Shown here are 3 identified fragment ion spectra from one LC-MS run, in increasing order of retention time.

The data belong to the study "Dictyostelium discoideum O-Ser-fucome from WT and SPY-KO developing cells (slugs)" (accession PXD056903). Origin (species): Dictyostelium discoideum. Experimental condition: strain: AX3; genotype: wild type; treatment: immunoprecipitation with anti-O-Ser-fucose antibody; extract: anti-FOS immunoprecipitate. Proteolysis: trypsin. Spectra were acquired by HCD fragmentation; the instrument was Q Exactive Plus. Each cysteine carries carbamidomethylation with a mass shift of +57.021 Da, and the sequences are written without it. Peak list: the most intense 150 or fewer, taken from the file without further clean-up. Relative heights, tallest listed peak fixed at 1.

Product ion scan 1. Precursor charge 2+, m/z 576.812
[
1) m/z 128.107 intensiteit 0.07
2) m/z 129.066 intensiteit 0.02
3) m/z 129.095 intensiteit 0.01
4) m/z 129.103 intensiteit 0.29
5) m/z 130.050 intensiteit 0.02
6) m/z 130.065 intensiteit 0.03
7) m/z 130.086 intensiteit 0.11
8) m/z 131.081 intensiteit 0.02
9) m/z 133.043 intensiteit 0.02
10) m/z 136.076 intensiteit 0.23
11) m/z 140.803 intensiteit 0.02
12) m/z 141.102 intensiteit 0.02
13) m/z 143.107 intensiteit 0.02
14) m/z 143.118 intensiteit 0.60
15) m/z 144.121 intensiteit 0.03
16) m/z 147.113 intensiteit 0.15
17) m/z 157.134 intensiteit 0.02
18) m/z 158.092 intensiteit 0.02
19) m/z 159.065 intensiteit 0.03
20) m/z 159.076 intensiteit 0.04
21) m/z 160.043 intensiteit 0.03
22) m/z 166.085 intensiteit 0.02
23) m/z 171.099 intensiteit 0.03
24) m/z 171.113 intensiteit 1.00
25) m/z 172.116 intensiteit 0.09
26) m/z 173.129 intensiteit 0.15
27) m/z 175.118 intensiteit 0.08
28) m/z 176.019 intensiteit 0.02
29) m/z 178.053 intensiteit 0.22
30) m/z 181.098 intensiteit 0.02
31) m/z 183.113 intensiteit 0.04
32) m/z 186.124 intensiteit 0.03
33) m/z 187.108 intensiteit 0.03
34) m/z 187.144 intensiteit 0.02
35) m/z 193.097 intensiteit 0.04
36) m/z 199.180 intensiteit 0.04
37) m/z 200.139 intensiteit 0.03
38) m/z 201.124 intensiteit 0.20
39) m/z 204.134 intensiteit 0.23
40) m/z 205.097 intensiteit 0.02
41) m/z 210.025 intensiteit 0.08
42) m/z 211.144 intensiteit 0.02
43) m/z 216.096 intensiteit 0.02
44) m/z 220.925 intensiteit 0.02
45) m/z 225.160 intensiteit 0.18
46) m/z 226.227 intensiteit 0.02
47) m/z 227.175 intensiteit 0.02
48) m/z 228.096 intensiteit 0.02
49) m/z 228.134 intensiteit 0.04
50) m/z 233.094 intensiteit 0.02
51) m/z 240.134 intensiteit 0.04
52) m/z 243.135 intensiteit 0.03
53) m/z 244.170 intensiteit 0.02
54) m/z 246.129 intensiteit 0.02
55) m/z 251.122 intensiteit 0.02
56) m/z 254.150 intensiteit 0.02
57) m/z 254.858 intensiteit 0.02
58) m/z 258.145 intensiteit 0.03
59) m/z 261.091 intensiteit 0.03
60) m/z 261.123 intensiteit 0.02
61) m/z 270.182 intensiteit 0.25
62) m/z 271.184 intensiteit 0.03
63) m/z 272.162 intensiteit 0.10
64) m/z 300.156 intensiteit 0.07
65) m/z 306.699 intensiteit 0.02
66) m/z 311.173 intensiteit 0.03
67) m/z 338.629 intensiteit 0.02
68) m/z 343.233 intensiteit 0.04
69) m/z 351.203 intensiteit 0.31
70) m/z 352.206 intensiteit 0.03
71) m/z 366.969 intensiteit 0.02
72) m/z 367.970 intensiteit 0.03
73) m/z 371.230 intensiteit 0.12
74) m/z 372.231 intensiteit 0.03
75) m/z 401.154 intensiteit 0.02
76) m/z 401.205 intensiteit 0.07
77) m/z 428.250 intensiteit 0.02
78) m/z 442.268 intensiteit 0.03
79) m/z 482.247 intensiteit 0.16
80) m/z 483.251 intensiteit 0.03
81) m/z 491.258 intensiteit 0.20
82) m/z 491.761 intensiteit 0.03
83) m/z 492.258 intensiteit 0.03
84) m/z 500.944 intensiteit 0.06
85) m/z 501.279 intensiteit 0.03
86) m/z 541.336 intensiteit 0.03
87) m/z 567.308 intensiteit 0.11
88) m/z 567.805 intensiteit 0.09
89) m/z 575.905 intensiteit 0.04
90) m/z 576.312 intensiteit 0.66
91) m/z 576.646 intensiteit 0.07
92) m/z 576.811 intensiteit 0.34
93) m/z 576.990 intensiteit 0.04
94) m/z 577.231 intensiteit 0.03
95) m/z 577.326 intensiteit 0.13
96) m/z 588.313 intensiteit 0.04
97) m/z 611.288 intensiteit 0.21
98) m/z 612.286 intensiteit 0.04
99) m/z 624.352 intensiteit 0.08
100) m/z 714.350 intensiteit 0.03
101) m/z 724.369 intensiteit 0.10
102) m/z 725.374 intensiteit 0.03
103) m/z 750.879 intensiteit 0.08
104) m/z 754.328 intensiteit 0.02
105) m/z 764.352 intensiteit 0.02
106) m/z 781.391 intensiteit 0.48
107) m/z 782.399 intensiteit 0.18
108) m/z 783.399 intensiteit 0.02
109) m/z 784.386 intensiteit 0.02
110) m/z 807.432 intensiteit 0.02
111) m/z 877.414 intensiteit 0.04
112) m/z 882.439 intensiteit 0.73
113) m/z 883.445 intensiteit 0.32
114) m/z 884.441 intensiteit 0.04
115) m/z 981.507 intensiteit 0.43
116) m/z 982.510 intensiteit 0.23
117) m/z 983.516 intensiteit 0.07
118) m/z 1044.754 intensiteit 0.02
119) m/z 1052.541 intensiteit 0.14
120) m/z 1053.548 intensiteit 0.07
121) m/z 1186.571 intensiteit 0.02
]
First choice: VAVTGIEMFGK as its M+1 isotope
Chance of being right: 99%
Other possibilities: none close
Monoisotopic mass: 1150.6056 Da
Intensity explained: 78%
Ions assigned: b2 171.11, y8 882.44, p²⁺ 576.31, a2 143.12, y7 781.39, y9 981.51, p²⁺ iso1 576.81, y8 iso1 883.45, y3 351.20, y1-H2O 129.10, b3 270.18, y9 iso1 982.51, y2 204.13, y5 611.29, int(VT) 201.12, y9²⁺ 491.26, y7 iso1 782.40, y4 482.25, y1 147.11, int(VT-CO) 173.13, y10 1052.54, b4 371.23, p-H2O²⁺ 567.31, y1-NH3 130.09, int(AVT) 272.16, y6 724.37, p-H2O²⁺ iso1 567.81, b2 iso1 172.12, y9 iso2 983.52, y10 iso1 1053.55, int(GIE) 300.16, int(TGIE) 401.21, int(TG) 159.08, int(VT-H2O) 183.11, y5 iso1 612.29, int(VTG-H2O) 240.13, a4 343.23, y9²⁺ iso1 491.76, int(VTG) 258.15, y2-H2O 186.12, y4 iso1 483.25, b6 541.34, b4 iso1 372.23, y3 iso1 352.21, int(IE) 243.14, y2-NH3 187.11, a2 iso1 144.12, int(EM) 261.09, b3 iso1 271.18, y6 iso1 725.37, int(AVT-H2O) 254.15, y7 iso2 783.40, b5 428.25, int(FG) 205.10, int(EM-CO) 233.09, int(TG-CO) 131.08

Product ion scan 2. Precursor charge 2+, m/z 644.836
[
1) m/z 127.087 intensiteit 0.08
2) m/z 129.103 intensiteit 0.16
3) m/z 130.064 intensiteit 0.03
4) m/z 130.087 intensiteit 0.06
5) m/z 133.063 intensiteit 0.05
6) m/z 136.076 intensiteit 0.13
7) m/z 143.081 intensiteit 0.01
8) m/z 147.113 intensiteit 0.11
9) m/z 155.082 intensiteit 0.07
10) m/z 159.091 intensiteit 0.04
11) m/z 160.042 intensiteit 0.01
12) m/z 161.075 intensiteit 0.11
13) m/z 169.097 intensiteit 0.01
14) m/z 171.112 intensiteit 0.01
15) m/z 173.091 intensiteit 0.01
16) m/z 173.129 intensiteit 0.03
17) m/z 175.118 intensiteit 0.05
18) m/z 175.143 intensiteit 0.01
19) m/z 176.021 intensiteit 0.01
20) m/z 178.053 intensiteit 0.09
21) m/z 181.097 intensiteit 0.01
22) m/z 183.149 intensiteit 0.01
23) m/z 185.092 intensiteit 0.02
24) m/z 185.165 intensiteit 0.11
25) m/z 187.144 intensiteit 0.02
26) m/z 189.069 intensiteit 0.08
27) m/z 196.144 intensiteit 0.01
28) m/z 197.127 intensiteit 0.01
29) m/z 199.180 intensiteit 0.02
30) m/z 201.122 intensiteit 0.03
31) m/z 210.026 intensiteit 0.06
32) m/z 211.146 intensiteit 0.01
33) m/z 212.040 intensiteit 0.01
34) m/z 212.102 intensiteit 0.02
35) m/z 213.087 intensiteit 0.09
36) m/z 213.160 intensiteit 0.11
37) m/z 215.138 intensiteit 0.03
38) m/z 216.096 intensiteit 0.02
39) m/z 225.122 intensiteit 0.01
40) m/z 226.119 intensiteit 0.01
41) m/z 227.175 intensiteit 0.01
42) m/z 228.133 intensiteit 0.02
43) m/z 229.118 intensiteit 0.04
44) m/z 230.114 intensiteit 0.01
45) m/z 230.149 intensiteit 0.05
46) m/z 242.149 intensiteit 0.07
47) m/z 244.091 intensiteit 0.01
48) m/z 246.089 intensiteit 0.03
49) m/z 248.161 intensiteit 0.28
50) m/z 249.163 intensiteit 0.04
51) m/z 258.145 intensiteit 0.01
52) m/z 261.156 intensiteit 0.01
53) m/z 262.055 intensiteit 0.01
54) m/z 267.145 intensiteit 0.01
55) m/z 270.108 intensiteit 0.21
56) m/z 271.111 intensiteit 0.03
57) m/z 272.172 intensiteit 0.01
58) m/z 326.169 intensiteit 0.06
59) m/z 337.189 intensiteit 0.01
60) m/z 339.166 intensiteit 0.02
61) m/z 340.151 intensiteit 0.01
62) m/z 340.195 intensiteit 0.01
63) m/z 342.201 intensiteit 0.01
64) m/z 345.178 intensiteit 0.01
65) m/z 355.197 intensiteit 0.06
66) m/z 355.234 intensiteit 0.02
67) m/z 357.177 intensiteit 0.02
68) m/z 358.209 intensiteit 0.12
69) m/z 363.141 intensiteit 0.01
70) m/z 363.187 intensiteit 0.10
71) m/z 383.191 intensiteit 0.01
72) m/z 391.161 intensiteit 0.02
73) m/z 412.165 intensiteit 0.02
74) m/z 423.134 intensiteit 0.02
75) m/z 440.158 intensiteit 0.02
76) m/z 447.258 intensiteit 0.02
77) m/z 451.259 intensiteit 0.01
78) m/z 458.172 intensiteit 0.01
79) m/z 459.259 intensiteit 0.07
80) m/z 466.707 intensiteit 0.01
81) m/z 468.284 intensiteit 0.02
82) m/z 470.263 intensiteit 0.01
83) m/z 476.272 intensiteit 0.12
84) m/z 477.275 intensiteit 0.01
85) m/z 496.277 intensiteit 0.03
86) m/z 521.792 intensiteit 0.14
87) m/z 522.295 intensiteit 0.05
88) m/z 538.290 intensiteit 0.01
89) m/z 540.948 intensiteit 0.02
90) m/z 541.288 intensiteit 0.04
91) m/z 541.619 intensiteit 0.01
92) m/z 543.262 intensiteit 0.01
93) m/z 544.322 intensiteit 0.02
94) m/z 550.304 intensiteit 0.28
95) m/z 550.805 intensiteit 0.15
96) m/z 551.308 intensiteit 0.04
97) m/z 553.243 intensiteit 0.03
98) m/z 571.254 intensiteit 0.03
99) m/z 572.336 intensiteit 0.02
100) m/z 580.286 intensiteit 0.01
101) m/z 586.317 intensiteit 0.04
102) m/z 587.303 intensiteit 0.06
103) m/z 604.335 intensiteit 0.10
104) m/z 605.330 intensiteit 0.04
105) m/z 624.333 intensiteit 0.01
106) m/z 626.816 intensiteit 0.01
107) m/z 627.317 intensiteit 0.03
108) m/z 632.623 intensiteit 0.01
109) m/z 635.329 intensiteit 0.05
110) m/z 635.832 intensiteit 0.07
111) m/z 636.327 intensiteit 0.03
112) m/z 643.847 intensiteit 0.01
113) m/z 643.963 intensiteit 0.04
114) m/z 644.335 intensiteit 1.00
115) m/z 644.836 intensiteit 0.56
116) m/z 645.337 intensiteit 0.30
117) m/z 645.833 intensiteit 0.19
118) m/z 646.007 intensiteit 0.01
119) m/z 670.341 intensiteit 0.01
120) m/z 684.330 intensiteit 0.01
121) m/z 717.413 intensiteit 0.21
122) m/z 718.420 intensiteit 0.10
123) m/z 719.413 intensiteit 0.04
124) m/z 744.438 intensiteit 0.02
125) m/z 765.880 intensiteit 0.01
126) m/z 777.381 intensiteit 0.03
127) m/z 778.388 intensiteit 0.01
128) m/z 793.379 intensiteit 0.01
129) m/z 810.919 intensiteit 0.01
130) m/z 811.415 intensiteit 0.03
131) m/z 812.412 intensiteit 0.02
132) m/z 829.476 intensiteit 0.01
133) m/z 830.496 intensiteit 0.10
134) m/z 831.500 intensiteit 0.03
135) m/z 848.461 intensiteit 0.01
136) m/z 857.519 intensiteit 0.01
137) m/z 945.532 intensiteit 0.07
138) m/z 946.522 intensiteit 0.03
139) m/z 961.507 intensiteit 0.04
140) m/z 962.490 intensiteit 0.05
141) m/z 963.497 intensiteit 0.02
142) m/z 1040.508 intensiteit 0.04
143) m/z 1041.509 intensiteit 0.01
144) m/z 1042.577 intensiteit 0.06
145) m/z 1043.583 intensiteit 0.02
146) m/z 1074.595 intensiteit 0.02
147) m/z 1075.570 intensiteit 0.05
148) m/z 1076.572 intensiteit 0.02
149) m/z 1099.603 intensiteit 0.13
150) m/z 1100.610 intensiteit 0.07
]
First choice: GMGPDLLQLDTK as its M+1 isotope
Chance of being right: 99%
Other possibilities: none close
Monoisotopic mass: 1286.6540 Da
Intensity explained: 70%
Ions assigned: p²⁺ 644.34, p²⁺ iso1 644.84, p²⁺ iso2 645.34, y10²⁺ 550.30, y2 248.16, y6 717.41, int(GPD) 270.11, y1-H2O 129.10, y10²⁺ iso1 550.81, y9²⁺ 521.79, y10 1099.60, y4 476.27, a2 161.08, y1 147.11, y5 604.34, y6 iso1 718.42, y3 363.19, y7 830.50, int(PD) 213.09, int(GP-CO) 127.09, b2 189.07, int(LQ) 242.15, p-H2O²⁺ iso1 635.83, int(GP) 155.08, y8 945.53, y10 iso1 1100.61, y5-NH3 587.30, int(PDL) 326.17, y1-NH3 130.09, y9 1042.58, p-H2O²⁺ 635.33, y2-H2O 230.15, y9²⁺ iso1 522.30, int(DL) 229.12, b10 1040.51, y10²⁺ iso2 551.31, y5-H2O 586.32, y2 iso1 249.16, y7 iso1 831.50, int(DL-CO) 201.12, b6 571.25, int(GPD) iso1 271.11, b6-H2O 553.24, b3 246.09, p-H2O²⁺ iso2 636.33, int(QLD) 357.18, int(LL-CO) 199.18, int(PD-CO) 185.09, b5-H2O 440.16, y9 iso1 1043.58, int(LLQ) 355.23, y4 iso1 477.28, int(GPDL) 383.19, b5 458.17, int(DLLQ) 470.26, int(LL) 227.18, b10 iso1 1041.51, a6 543.26, int(DLL) 342.20, y3-H2O 345.18

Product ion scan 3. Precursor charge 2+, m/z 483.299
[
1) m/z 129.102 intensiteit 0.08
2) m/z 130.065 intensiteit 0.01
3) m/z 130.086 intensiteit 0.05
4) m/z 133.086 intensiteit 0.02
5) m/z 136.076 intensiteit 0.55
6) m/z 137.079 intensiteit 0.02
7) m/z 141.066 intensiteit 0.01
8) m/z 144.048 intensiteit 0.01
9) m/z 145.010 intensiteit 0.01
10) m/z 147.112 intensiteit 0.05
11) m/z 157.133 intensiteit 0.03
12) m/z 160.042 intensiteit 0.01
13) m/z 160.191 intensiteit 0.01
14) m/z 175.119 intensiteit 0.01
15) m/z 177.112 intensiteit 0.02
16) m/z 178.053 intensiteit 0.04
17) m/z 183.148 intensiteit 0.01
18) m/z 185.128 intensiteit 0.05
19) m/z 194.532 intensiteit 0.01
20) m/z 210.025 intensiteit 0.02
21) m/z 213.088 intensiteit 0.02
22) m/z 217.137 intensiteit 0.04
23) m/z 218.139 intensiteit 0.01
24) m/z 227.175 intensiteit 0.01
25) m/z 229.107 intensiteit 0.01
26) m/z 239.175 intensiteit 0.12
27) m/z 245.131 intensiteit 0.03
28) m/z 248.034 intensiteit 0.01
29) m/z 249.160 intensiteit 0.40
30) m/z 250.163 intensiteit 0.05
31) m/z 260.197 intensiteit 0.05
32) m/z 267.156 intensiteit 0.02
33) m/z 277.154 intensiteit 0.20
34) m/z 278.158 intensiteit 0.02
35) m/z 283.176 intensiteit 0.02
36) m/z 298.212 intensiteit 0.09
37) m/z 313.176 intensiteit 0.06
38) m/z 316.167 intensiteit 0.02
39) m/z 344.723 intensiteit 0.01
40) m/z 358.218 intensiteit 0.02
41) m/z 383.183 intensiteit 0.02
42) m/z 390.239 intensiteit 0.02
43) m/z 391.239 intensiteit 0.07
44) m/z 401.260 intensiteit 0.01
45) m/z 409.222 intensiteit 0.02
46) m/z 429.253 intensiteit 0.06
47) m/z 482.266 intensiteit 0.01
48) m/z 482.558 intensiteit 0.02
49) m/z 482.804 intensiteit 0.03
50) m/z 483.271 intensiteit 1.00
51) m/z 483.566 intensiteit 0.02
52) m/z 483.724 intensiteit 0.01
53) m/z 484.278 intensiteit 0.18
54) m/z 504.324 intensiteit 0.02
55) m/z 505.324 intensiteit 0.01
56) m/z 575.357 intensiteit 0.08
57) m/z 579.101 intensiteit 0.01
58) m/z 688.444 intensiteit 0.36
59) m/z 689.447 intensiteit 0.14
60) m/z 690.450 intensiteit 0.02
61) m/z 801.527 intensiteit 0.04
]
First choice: YLLAIMIK as its M+1 isotope
Chance of being right: 99%
Other possibilities: none close
Monoisotopic mass: 963.5827 Da
Intensity explained: 59%
Ions assigned: immonium Y 136.08, a2 249.16, y6 688.44, b2 277.15, y6 iso1 689.45, int(LLA) 298.21, y1-H2O 129.10, y5 575.36, y3 391.24, int(LAIM) 429.25, y1 147.11, int(LA) 185.13, y2 260.20, y1-NH3 130.09, a2 iso1 250.16, y7 801.53, int(IM-CO) 217.14, int(LA-CO) 157.13, int(IM) 245.13, immonium Y iso1 137.08, y4 504.32, int(AIM) 316.17, y6 iso2 690.45, b2 iso1 278.16, b3 390.24, int(IMI) 358.22, y4 iso1 505.32, y6²⁺ 344.72, int(LL) 227.18, int(IM-CO) iso1 218.14